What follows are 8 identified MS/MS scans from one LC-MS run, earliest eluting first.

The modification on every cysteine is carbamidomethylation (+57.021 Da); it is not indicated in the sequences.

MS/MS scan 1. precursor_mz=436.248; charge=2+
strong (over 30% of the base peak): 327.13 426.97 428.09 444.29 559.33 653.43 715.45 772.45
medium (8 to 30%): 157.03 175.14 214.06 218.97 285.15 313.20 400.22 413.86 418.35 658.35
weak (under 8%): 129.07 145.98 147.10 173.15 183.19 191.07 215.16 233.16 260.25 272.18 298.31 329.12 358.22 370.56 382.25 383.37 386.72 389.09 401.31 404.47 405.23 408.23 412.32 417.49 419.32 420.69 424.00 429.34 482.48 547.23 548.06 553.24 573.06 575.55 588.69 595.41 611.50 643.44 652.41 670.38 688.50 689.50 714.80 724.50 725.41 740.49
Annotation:
147.10	y1 +K
260.25	y2 +I
444.29	y4 +PS
559.33	y5 +D
658.35	y6 +V
715.45	y7 +G
772.45	y8 +G
157.03	b2 +VG
214.06	b3 +G
313.20	b4 +V
725.41	b8
285.15	a4
400.22	a5
426.97	parent-H2O++
Ranking: {"VGGVDPSIK": "99%"}
Monoisotopic mass: 870.4811 Da; Bond coverage: 7 of 8; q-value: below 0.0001

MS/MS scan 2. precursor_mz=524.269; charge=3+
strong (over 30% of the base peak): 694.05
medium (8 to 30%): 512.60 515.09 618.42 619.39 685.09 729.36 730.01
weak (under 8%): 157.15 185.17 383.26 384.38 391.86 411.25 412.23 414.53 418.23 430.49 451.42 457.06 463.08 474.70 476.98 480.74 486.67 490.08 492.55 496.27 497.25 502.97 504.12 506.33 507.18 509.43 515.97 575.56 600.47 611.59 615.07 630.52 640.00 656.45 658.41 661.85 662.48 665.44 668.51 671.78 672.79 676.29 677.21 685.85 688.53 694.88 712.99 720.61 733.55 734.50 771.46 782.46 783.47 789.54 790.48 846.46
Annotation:
496.27	y4
668.51	y6 +GD
782.46	y7 +N
391.86	y7++
615.07	y11++
665.44	y12++ +T
694.05	y13++ +G
729.36	y14++ +A
185.17	b2 +LA
619.39	b6
676.29	b7 +G
685.09	y13-H2O++
497.25	y4 M+1
677.21	b7 M+1
783.47	y7 M+1
Ranking: {"LAGTM(ox)EGLNGDVIHK": "99%"}
Monoisotopic mass: 1569.7821 Da; Bond coverage: 9 of 14; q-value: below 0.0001

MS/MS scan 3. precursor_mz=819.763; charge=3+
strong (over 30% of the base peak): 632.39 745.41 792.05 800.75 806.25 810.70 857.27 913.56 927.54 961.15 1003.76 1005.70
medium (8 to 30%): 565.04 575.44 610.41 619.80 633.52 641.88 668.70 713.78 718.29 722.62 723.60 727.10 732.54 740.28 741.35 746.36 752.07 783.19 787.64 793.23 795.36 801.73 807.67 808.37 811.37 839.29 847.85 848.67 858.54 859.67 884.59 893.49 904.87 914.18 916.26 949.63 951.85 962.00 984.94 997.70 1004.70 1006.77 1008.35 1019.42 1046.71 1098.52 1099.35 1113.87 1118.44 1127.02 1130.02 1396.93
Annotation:
575.44	y5
632.39	y6 +G
745.41	y7 +L
858.54	y8 +I
1005.70	y9 +F
795.36	y14++
916.26	y16++ +LQ
951.85	y17++ +A
1008.35	y18++ +L
1130.02	y20++ +QD
740.28	b7
619.80	b11++
727.10	b13++ +DV
800.75	b14++ +F
857.27	b15++ +I
913.56	b16++ +L
1113.87	b20++
610.41	y11++ or b6-NH3
633.52	y6 M+1
746.36	y7 M+1
Ranking: {"QAQDLALQQNKDVFILGEDVGR": "99%"}
Monoisotopic mass: 2456.2660 Da; Bond coverage: 13 of 21; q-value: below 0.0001

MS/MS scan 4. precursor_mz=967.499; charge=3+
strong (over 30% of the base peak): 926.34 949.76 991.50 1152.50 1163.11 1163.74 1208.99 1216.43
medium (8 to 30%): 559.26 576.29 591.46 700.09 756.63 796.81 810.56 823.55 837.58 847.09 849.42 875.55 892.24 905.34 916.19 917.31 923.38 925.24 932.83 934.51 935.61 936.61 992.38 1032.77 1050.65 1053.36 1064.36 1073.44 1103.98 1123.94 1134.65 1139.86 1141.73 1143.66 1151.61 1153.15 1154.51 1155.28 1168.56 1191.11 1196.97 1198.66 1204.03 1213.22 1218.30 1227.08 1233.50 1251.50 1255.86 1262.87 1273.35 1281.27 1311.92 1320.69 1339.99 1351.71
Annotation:
823.55	y7
1163.74	y10 +NIL
875.55	y16++
1163.11	y21++
576.29	b5
1050.65	b9
1151.61	b10 +T
1196.97	b22++
1320.69	b24++ +TF
559.26	b5-NH3
926.34	y17++ or b17++
Ranking: {"ANYQVPYTITVNGTSQNILSNLTFNK": "90%"}
Monoisotopic mass: 2899.4716 Da; Bond coverage: 7 of 25; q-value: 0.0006

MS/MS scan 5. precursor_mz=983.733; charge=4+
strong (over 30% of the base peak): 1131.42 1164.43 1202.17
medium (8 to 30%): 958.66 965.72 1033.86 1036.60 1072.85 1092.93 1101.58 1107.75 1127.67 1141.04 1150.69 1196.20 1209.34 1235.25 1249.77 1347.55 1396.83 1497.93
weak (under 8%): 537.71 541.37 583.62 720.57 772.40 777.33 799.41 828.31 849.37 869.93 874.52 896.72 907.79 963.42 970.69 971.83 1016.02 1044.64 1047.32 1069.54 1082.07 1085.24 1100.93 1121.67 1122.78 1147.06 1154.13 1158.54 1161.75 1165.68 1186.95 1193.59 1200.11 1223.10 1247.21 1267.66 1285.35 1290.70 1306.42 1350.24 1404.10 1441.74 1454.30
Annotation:
958.66	y16++
1072.85	y18++ +LD
1100.93	y19++ +G
1209.34	y21++ +SE
1290.70	y22++ +Y
1347.55	y23++ +L
1454.30	y25++ +TI
1107.75	y30+++
1131.42	y31+++ +A
1164.43	y32+++ +V
1202.17	y33+++ +L
1235.25	y34+++ +V
541.37	b5
1497.93	b15-H2O
Ranking: {"DNVLVADGAIGTILYSEGLDTCPEAYNLSHPDKVER": "99%"}
Monoisotopic mass: 3930.8946 Da; Bond coverage: 12 of 35; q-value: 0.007

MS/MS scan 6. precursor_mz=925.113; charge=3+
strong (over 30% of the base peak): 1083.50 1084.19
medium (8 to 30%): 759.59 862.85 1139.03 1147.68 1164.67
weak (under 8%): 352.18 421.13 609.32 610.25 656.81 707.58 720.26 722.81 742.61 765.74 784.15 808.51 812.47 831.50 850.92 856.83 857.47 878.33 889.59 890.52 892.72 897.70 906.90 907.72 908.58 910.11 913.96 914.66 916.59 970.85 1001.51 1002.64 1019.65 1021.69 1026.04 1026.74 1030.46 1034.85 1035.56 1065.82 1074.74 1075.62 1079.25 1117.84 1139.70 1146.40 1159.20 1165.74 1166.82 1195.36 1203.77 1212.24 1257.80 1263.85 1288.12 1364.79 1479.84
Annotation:
1147.68	y10
970.85	y17++
1083.50	y19++ +PQ
862.85	y22+++ +YEQ
609.32	b5
1139.70	b20++
1001.51	b9-H2O
610.25	b5 M+1
1002.64	b9-H2O M+1
Ranking: {"GMYEQPQANSVEEYLAPLKEMFAK": "90%"}
Monoisotopic mass: 2772.3139 Da; Bond coverage: 5 of 23; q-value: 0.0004

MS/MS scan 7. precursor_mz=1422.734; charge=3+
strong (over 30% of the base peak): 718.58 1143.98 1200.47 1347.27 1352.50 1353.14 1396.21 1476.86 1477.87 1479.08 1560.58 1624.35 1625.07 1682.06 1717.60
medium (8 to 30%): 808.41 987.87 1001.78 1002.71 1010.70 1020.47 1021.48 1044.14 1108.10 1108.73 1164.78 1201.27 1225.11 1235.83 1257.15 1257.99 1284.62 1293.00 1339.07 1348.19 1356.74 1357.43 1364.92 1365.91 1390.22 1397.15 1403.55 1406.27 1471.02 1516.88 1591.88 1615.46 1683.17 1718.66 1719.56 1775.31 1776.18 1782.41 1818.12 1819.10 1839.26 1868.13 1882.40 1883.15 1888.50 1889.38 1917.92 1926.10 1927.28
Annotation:
718.58	y6
1001.78	y9 +GLI
1164.78	y10 +Y
1235.83	y11 +A
1476.86	y13 +LQ
1591.88	y14 +D
1818.12	y16 +PE
1044.14	y18++ +IR
1108.10	y19++ +Q
1143.98	y20++ +A
1200.47	y21++ +L
1257.15	y22++ +L
1356.74	y24++ +QA
1882.40	y33++
1352.50	y36+++ +GFS
1020.47	b10
1225.11	b22++
1775.31	b32++
1364.92	b37+++
1624.35	y28++ or b29-H2O++
1819.10	y16 M+1
Ranking: {"VIGFSSNEADKYDEQALLAQIRPEDLQAYGLIPEFIGR": "90%"}
Monoisotopic mass: 4265.1645 Da; Bond coverage: 17 of 37; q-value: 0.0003

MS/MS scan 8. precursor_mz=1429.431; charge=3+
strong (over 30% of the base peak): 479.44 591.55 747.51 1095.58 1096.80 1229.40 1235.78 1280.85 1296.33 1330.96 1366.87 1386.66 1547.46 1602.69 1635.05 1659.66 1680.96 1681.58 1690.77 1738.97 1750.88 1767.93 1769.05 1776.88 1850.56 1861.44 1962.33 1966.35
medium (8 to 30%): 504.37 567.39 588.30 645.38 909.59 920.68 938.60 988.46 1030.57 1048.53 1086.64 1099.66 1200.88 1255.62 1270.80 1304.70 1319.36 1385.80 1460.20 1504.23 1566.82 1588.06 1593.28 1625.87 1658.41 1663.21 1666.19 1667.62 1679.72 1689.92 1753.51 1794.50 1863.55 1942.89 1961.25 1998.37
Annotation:
567.39	y5
909.59	y8 +DIN
1095.58	y10 +SV
1366.87	y13 +SAL
1750.88	y17
1961.25	y19 +PI
1304.70	y24++
1767.93	y33++
1386.66	y38+++
938.60	b8
1566.82	b14
1679.72	b15 +I
1099.66	b19++
1504.23	b27++
1666.19	y31-H2O++
1048.53	b9-H2O
1794.50	b33-H2O++
Ranking: {"EFQALYDAQQSGLDIQDQFKPIGTLLSALSVDINPIPIK": "90%"}
Monoisotopic mass: 4285.2522 Da; Bond coverage: 13 of 38; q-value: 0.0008

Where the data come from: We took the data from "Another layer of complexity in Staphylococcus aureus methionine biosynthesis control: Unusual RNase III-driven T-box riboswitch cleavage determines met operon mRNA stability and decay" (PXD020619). The specimen is from Staphylococcus aureus subsp. aureus str. Newman. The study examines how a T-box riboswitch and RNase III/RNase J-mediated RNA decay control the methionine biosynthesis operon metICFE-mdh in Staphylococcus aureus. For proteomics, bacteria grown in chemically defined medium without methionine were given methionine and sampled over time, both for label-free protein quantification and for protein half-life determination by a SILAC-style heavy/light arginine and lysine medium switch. enzyme=trypsin. Ion dissociation was performed by CID. The fragment scans are low resolution (about ±0.5 m/z).